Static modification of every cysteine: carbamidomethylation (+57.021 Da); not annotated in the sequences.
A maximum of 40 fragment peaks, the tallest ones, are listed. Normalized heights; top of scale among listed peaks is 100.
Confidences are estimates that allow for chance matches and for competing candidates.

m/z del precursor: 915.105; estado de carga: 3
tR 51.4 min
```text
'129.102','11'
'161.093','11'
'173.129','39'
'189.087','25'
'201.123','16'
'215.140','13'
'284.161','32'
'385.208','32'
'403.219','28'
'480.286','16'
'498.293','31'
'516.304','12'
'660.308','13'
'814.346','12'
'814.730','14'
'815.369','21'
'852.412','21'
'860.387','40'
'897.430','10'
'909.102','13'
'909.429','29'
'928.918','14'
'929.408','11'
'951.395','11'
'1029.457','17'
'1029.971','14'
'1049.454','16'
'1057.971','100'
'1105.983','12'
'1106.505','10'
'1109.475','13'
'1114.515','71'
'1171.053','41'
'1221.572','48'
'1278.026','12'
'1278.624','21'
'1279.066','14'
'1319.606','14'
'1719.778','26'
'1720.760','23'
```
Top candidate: STLTLLGNSHPSESPLGTHEFCSSGK
Confidence: 90%
Modified residues: only the fixed ones | Molecular formula: C116H183N33O42S | Monoisotopic mass: 2742.2919 Da | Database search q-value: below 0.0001 | Species: Mus musculus | Precursor neutral mass: 2742.293 Da
Assigned peaks:
y20^2	1057.971
y21^2	1114.515
y23^2	1221.572
y22^2	1171.053
y16^2	860.387
b3-H2O	284.161
b4-H2O	385.208
b5-H2O	498.293
precursor-NH3^3	909.429
b4	403.219
y16	1719.778
b2	189.087
y24^3	852.412
y19^2	1029.457
y20-NH3^2	1049.454
y17^2	928.918
y12	1319.606
y12^2	660.308
internal-TL	215.140
precursor-H2O^3	909.102
y10	1109.475
y7	814.346
b5	516.304
y21-NH3^2	1105.983
y8	951.395
y1-H2O	129.102
a2	161.093

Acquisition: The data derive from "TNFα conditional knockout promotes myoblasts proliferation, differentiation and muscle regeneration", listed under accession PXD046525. The biological material was derived from Mus musculus. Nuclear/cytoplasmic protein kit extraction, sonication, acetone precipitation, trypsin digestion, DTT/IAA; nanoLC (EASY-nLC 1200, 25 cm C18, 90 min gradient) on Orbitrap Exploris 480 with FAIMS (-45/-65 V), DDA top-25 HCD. Recorded for this sample: material: primary myoblasts; genotype: floxed control (Tnf flox); time: 2 days differentiation; extract: cytoplasmic protein fraction. Digestion of the proteins employed trypsin. The measurements used Orbitrap Exploris 480 as the mass spectrometer and HCD for fragmentation.